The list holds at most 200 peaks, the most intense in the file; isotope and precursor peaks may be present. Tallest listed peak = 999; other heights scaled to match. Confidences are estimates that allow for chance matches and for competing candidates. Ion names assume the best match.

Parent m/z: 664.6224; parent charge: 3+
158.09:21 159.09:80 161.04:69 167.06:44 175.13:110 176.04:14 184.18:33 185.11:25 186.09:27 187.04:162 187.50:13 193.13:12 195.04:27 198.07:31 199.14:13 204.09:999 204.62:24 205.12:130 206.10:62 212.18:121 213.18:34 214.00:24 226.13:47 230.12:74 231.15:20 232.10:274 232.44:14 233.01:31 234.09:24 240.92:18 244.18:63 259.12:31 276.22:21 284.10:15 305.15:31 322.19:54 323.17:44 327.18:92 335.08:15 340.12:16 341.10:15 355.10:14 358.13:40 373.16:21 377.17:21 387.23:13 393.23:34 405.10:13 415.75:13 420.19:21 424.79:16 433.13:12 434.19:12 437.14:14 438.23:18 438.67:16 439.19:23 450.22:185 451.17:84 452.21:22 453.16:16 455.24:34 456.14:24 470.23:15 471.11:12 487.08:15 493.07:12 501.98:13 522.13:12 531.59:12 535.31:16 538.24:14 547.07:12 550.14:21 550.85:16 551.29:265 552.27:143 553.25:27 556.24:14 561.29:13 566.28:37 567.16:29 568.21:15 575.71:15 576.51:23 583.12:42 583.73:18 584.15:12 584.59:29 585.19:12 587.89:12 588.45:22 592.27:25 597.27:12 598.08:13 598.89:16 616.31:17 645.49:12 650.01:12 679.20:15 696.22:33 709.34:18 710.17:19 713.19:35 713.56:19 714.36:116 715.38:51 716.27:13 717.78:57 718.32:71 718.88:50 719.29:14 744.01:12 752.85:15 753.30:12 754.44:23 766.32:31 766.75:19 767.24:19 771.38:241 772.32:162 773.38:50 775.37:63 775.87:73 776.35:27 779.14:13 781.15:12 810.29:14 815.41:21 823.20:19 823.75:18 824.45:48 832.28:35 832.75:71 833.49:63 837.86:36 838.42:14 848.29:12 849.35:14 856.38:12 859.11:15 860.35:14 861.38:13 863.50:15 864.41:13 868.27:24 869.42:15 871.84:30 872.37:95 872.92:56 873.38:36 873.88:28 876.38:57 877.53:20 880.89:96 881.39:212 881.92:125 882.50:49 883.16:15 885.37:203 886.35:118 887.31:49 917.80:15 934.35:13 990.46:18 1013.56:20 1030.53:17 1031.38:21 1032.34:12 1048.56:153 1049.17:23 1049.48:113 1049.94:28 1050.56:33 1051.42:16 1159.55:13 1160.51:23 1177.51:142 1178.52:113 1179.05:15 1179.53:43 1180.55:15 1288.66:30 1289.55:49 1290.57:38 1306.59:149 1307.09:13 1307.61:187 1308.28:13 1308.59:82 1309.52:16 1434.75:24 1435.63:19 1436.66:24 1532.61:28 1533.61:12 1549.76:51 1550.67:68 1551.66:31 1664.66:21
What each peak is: 175.13: y1+ +R | 322.19: y2+ +F | 393.23: y3+ +A | 450.22: y4+ +G | 551.29: y5+ +T | 714.36: y6+ +Y | 771.38: y7+ +G | 1307.61: y11+ | 718.32: y12++ +K | 1549.76: y13+ +N | 775.37: y13++ | 881.39: y15++ +PN | 232.10: b2+ +C(+57.02)A | 158.09: y1-NH3+ | 305.15: y2-NH3+ | 1160.51: y10-H2O+ | 1289.55: y11-H2O+ | 204.09: a2+ | 872.37: y15-NH3++ or y15-H2O++ | 715.38: y6+ M+1
Call: C(+57.02)APNNKEEYN(+0.98)GYTGAFR (prob. 75%); alternatively C(+57.02)APNN(+0.98)KEEYNGYTGAFR (prob. 10%)
Too few site-determining ions to place the modification firmly.
Precursor neutral mass: 1990.845 Da

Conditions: The sample was sourced from Mus musculus. Enzyme: trypsin. Fragment masses are of low resolution, good to about 0.5 m/z.